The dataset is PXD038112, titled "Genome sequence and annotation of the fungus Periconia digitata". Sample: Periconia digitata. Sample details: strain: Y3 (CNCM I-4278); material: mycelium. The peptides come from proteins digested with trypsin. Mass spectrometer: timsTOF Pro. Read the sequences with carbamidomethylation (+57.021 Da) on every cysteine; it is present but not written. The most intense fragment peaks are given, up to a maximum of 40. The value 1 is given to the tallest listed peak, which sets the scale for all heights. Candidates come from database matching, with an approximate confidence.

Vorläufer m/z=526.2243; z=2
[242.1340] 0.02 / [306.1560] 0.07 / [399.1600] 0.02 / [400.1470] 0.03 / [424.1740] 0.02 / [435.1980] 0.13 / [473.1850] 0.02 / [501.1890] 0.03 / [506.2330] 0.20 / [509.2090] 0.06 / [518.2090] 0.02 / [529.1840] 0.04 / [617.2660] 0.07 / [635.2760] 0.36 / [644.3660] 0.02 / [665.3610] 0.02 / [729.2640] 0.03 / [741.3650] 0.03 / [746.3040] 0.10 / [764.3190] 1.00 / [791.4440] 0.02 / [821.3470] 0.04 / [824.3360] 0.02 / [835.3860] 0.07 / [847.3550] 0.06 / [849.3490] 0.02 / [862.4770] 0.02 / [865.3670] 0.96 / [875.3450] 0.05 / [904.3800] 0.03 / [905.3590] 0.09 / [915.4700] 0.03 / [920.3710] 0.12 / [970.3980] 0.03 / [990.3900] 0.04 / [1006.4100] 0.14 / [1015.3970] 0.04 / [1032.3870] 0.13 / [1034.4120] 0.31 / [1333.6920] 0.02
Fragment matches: y2 = 306.1560 | y3 = 435.1980 | y4 = 506.2330 | y5 = 635.2760 | y6 = 764.3190 | y7 = 865.3670 | b6 = 746.3040 | y5-H2O = 617.2660 | y7-H2O = 847.3550 | y7-H2O²⁺ = 424.1740 | b3-H2O = 399.1600
Possible identities: {"WTEEAEMR": 0.99}
Molecular formula: C44H66N12O16S
Calculated monoisotopic mass: 1050.4440 Da
Precursor error: -9.5 ppm
Share of listed intensity explained: 66%
Backbone bonds with an ion: 6 of 7
Protein match: Uncharacterized protein (PDIGIT_LOCUS9488, A0A9W4UI53)
Protein's organism: Periconia digitata
Precursor neutral mass: 1050.434 Da